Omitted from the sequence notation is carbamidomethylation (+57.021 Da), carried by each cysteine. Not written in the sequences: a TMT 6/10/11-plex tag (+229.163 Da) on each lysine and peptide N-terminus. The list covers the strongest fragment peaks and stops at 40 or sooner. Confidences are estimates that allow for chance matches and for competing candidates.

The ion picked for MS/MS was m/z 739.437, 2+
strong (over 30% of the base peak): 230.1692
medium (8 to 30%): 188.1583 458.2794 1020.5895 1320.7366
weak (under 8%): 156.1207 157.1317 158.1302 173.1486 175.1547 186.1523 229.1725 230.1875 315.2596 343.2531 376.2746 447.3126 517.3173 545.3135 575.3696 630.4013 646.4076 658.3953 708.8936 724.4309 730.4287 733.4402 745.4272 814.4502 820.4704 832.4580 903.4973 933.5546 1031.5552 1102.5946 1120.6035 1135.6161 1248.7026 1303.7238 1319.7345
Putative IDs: {"IDSLSSAQAK": 0.99}
Calculated mass: 1476.8554 Da
Matched intensity: 78%
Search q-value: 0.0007
Protein match: Transmembrane 9 superfamily member (HaLaN_04392, A0A699YGR2)
Peak labels: 230.1692 = intact tag; 315.2596 = a(1); 343.2531 = b(1); 376.2746 = y(1); 447.3126 = y(2); 458.2794 = b(2); 517.3173 = a(3); 545.3135 = b(3); 575.3696 = y(3); 630.4013 = a(4); 646.4076 = y(4); 658.3953 = b(4); 730.4287 = precursor-H2O²⁺; 733.4402 = y(5); 745.4272 = b(5); 814.4502 = b(6)-H2O; 820.4704 = y(6); 832.4580 = b(6); 903.4973 = b(7); 933.5546 = y(7); 1020.5895 = y(8); 1031.5552 = b(8); 1102.5946 = b(9); 1135.6161 = y(9)

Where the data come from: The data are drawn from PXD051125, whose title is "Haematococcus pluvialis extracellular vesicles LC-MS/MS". Recorded for this sample: organism: Haematococcus pluvialis; material: extracellular vesicles from culture medium; treatment: high light (350 µmol/m2/s) and sodium acetate (45 mM) stress; extract: exosome protein extraction kit, tryptic peptides; method: TMT labelling, HPLC fractionation, LC-MS/MS. enzyme=trypsin.